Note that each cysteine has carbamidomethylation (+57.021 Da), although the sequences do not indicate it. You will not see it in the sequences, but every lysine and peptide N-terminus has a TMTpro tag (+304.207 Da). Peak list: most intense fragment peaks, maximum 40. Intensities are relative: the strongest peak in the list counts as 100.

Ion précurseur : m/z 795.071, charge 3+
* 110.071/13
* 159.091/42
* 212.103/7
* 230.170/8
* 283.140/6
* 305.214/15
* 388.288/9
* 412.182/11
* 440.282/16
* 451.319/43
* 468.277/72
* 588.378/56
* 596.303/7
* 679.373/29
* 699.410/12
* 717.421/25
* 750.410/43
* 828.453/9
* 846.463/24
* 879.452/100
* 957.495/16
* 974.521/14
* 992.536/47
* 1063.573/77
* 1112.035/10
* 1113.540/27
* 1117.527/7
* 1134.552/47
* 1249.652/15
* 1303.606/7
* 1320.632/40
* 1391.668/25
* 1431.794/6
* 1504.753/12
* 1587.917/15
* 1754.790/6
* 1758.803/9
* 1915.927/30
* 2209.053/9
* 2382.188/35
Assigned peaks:
451.319: y(1)
588.378: y(2)
717.421: y(3)
846.463: y(4)
974.521: y(5)
1134.552: y(6)
1320.632: y(7)
1391.668: y(8)
1504.753: y(9)
1915.927: y(13)
468.277: b(1)
679.373: b(3)
750.410: b(4)
879.452: b(5)
992.536: b(6)
1063.573: b(7)
1249.652: b(8)
699.410: y(3)-H2O
828.453: y(4)-H2O
957.495: y(5)-NH3
1117.527: y(6)-NH3
1303.606: y(7)-NH3
440.282: a(1)
212.103: internal-PN
283.140: internal-PNA
412.182: internal-PNAE
596.303: internal-PNAELA
110.071: Imm-H
159.091: Imm-W
305.214: tag ion
Candidate: YPNAELAWCQEEHK
Confidence: 99%
Alternatives: -
PTMs: only the fixed ones; Molecular formula: C94[13C]14H161N23[15N]4O31S; Monoisotopic mass: 2382.1924 Da; Intensity explained: 87%; Bond coverage: 12 of 13; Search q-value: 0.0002; Precursor neutral mass: 2382.191 Da; Residues the ladder does not order: P2-N3

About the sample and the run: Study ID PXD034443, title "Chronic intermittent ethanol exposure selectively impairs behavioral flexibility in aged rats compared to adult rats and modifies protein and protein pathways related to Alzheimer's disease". Organism(s): Rattus norvegicus. Protein cleavage by trypsin. The data come from Q Exactive HF.